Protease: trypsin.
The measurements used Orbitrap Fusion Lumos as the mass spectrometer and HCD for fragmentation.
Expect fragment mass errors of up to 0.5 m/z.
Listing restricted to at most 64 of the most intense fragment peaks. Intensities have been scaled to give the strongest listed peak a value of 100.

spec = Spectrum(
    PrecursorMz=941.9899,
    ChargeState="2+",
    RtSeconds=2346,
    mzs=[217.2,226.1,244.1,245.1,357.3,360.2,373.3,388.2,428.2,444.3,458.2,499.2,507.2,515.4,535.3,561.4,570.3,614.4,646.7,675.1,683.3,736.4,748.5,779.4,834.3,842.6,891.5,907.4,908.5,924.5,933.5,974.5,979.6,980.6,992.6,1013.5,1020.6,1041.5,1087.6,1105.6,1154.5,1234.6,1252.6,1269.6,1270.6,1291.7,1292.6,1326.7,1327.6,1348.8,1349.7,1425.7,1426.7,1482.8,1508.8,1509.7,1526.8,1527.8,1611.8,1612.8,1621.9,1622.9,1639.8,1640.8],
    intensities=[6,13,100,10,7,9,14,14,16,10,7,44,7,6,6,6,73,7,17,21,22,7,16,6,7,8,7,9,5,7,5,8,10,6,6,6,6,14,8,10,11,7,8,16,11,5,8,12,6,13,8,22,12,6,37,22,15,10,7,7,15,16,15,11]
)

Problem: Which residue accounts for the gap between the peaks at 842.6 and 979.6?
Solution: Peak-to-peak difference 137.0; matches histidine (H), residue mass 137.1.

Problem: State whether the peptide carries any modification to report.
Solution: Yes, modified as follows: cyclisation to pyroglutamate on the N-terminus.

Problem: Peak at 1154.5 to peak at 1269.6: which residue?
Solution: Difference 115.1, in line with aspartate (D) (residue mass 115.0).

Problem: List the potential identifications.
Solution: [-17.0265]-QYIFGPNTHLDGVTIPK
Reliability: 99%
Lower-ranked matches: none in contention

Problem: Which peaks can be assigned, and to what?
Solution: 226.1 y2-H2O, 244.1 y2, 357.3 y3, 360.2 a3, 388.2 b3, 458.2 y4, 507.2 a4, 535.3 b4, 614.4 y6, 646.7 y12^2, 675.1 y13^2, 748.5 y14^2, 842.6 y8, 979.6 y9, 980.6 y9 M+1, 1013.5 a9, 1041.5 b9, 1154.5 b10, 1252.6 b11-NH3, 1269.6 b11, 1270.6 b11 M+1, 1291.7 y12, 1326.7 b12, 1327.6 b12 M+1, 1348.8 y13, 1349.7 y13 M+1, 1425.7 b13, 1426.7 b13 M+1, 1508.8 b14-H2O, 1526.8 b14, 1527.8 b14 M+1, 1611.8 a15, 1621.9 b15-H2O, 1622.9 b15-H2O M+1, 1639.8 b15, 1640.8 b15 M+1

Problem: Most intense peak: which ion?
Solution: The peak at m/z 244.1 is assigned to y2, which represents the last 2 residues (PK), charge 1+.